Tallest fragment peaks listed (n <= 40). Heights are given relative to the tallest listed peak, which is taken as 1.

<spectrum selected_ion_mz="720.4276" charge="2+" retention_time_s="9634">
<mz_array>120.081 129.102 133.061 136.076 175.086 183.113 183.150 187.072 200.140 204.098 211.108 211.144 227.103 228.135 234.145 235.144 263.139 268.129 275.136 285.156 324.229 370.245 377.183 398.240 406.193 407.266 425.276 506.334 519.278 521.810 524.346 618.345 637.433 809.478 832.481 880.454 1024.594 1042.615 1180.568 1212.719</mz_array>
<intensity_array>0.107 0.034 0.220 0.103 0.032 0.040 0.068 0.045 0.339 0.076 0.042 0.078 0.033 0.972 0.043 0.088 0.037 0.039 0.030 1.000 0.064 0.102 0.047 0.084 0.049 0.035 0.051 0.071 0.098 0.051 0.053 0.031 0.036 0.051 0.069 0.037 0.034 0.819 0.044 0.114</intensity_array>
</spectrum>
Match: NLGIPIITVLGDSK - confident, 99%
Modifications: none
Chemical formula: C65H114N16O20
Monoisotopic mass: 1438.8395 Da
Intensity explained: 79%
Bonds covered: 8 of 13
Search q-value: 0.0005
From protein: Cytoskeleton-associated protein 5 (CKAP5, Q14008)
Organism: Homo sapiens
Explained peaks: {"y2": 234.145, "y4": 406.193, "y5": 519.278, "y6": 618.345, "y8": 832.481, "y10": 1042.615, "y10++": 521.810, "y12": 1212.719, "b2": 228.135, "b3": 285.156, "b4": 398.240, "y1-H2O": 129.102, "b2-NH3": 211.108, "b3-NH3": 268.129, "a2": 200.140, "a4": 370.245, "int. IP-CO": 183.150, "int. IP": 211.144, "int. IPI": 324.229, "int. PIIT": 425.276, "int. PIITV": 524.346, "int. PIITVL": 637.433}

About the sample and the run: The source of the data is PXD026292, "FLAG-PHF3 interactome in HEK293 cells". Species sampled: Homo sapiens. Recorded for this sample: strain: HEK293T; material: cells (anti-FLAG immunoprecipitate); time: 48 h after transfection. Peptides were produced with trypsin as the protease. Run on Q Exactive, fragmented with HCD.